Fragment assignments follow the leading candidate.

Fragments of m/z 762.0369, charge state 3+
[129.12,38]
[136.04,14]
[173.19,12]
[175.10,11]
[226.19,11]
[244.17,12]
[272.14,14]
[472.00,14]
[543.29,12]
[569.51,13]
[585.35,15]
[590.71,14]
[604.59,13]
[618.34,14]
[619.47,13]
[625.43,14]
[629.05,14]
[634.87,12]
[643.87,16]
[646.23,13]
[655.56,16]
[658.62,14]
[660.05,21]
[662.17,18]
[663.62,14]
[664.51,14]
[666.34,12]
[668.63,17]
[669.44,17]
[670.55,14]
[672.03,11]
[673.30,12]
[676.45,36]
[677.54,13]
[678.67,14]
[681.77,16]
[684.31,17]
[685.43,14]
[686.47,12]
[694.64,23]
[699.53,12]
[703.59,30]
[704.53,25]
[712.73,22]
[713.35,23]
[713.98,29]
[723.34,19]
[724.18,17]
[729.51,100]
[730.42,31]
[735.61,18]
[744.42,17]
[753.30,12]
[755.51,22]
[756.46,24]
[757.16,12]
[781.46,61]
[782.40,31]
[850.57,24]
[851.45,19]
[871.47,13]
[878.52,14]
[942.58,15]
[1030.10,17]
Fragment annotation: 175.10 y1; 226.19 b2-18; 244.17 b2; 272.14 b5^2; 543.29 b5; 569.51 b10^2; 666.34 y6-18; 684.31 y6; 703.59 b13-98^2; 729.51 parent-98^3; 781.46 y7; 782.40 y7+i; 850.57 y8-98; 871.47 y15^2
Match: KDDALELQSHAKS(+79.97)PPSPVER [very strong, 98%]
Molecular formula: C94H155N28O36P; Calculated monoisotopic mass: 2283.0896 Da; Precursor mass error: -0.3 ppm; Protein match: A-kinase anchor protein 12 (AKAP12, Q02952); Protein positions: 1316-1335; Species: Homo sapiens

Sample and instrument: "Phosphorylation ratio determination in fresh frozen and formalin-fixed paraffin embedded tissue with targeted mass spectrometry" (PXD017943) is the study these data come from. Sample source (organism): Homo sapiens. Sample conditions: material: fresh frozen brain tissue; clinical group: normal brain. Mass spectrometer: Orbitrap Fusion Lumos. Fragment masses are of low resolution, good to about 0.5 m/z.